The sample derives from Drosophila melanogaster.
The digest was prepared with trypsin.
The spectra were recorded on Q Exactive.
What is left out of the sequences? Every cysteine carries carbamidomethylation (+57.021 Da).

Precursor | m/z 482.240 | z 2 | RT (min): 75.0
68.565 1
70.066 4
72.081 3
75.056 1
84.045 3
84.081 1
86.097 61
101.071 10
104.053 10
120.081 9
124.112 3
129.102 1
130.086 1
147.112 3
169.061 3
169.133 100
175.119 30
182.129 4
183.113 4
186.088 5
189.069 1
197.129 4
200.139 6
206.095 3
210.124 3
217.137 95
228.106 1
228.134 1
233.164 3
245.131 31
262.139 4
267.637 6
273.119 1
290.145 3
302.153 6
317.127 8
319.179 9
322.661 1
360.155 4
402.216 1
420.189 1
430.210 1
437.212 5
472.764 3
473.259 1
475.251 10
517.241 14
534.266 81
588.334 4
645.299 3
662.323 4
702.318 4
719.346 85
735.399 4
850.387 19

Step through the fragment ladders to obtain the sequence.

Precursor m/z 482.240, charge 2+, neutral mass 962.465 Da.

For the y series, read from the C-terminus and start from water plus a proton (19.018):
y1 175.119: +156.101 = R
y2 290.145: +115.026 = D
y3 437.212: +147.067 = F
y4 534.266: +97.054 = P
y5 662.323: +128.057 = Q
y6 719.346: +57.023 = G
y7 850.387: +131.041 = M
MH+ - last y ion: 113.09 = L/I

The b series is read from the N-terminus and starts from a proton (1.007):
b2 245.131: +244.124 = a gap that fits F + P, or L/I + M (order open)
b3 302.153: +57.022 = G
b4 430.210: +128.057 = Q

We match the spectrum to LMGQPFDR, calculated mass 962.464 Da. These steps cannot tell L from I.

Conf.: very high
Fragment assignments: a2+ (217.137) | y6+ (719.346) | y4+ (534.266) | imm. L/I (86.097) | b2+ (245.131) | y1+ (175.119) | y7+ (850.387) | y4-NH3+ (517.241) | imm. Q (101.071) | imm. M (104.053) | imm. F (120.081) | int MGQ (317.127) | b3+ (302.153) | y4++ (267.637) | int GQ (186.088) | y3+ (437.212) | y5+ (662.323) | imm. P (70.066) | y6-NH3+ (702.318) | int PFD (360.155) | imm. Q-NH3 (84.045) | y5-NH3+ (645.299) | y2+ (290.145) | int MG (189.069) | a4+ (402.216) | y5-H2O++ (322.661) | y2-NH3+ (273.119) | b4+ (430.210) | y3-NH3+ (420.189)